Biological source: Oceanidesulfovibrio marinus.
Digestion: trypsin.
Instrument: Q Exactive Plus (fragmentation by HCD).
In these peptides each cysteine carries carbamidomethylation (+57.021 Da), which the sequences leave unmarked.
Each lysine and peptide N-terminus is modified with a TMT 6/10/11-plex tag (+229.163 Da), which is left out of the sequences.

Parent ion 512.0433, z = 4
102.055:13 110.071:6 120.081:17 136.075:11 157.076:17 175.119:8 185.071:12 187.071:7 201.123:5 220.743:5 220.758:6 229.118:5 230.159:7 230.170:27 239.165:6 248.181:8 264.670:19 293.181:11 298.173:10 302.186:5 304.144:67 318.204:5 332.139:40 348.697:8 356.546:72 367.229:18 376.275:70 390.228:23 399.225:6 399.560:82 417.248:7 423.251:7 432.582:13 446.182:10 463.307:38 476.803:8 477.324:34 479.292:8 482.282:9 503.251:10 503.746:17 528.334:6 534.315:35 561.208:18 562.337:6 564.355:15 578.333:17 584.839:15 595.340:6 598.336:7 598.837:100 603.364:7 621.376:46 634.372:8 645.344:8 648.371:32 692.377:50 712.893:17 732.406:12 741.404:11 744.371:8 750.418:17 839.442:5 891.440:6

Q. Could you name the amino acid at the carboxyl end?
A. It is lysine (K).

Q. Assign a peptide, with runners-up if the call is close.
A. HLDKDEVEGSTK
P(correct): 99%

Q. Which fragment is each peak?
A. y1 +K 376.275, y2 +T 477.324, y2++ 239.165, y3 +S 564.355, y4 +G 621.376, y5 +E 750.418, b1 +H 367.229, b3 +LD 595.340, b3++ 298.173, b4++ +K 476.803, b4+++ 318.204, b5++ +D 534.315, b5+++ 356.546, b6++ +E 598.837, b6+++ 399.560, b7++ +V 648.371, b7+++ 432.582, b8++ +E 712.893, b9++ +G 741.404, y2-H2O++ 230.159, y4-H2O 603.364, y4-H2O++ 302.186, y5-H2O 732.406, int(EG) 187.071, int(LD-CO) 201.123, int(LD) 229.118, imm. E 102.055, imm. H 110.071, cleaved tag 230.170

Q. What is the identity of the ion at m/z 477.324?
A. Peak m/z 477.324 -> y2: the last 2 residues (TK), charge 1+.